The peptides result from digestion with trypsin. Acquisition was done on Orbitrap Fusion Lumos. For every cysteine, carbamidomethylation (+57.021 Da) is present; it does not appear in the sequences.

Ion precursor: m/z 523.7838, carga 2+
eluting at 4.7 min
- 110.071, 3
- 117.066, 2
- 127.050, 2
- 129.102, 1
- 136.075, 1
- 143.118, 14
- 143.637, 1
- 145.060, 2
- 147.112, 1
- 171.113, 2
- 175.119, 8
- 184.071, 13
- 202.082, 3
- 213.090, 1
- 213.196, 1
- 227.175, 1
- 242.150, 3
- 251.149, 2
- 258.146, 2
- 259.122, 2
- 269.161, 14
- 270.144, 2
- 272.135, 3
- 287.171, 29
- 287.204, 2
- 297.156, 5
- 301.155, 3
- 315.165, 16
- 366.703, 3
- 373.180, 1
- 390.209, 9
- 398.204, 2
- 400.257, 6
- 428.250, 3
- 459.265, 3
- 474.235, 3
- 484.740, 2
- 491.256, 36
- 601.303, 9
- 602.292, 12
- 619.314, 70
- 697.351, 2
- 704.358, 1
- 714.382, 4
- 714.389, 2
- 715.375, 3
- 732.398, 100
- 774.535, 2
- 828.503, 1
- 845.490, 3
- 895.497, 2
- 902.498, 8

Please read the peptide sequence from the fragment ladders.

Taking the precursor at m/z 523.7838 with its charge of 2+, we get a neutral mass of 1045.553 Da.

The y series is read from the C-terminus and starts from water plus a proton (19.018):
y1 175.119: +156.101 = R
y3 390.209: +215.090 = a gap (could be N + T, or Q + S, in either order)
y4 491.256: +101.047 = T
y5 619.314: +128.058 = Q
y6 732.398: +113.084 = L/I
y7 845.490: +113.092 = L/I
y8 902.498: +57.008 = G
Last y -> MH+ (whole peptide): 144.06 = a gap (could be G + S, in either order)

Beginning at a proton (1.007), read the b ions from the N-terminus:
b2 145.060: +144.053 = a gap (could be G + S, in either order)
b3 202.082: +57.022 = G
b4 315.165: +113.083 = L/I
b5 428.250: +113.085 = L/I

What the steps support is (144.053 Da)GLLQT(215.090 Da)R; they leave the rest open. L stands for leucine or isoleucine, which have the same mass.

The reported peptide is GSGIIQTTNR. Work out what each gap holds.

GS weighs 144.053, for the gap of 144.053.
TN weighs 215.091, for the gap of 215.090.
The peptide's calculated mass is 1045.552 Da.

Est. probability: 99%
Fragment annotation: 117.066 = a2 | 127.050 = b2-18 | 143.118 = internal-GI-28 | 145.060 = b2 | 171.113 = internal-GI | 175.119 = y1 | 184.071 = b3-18 | 202.082 = b3 | 227.175 = internal-II | 242.150 = internal-IQ | 258.146 = internal-SGI | 272.135 = y2-17 | 287.171 = a4 | 297.156 = b4-18 | 301.155 = y5-18^2 | 315.165 = b4 | 366.703 = y6^2 | 373.180 = y3-17 | 390.209 = y3 | 400.257 = a5 | 428.250 = b5 | 474.235 = y4-17 | 491.256 = y4 | 601.303 = y5-18 | 602.292 = y5-17 | 619.314 = y5 | 714.389 = y6-18 | 715.375 = y6-17 | 732.398 = y6 | 845.490 = y7 | 902.498 = y8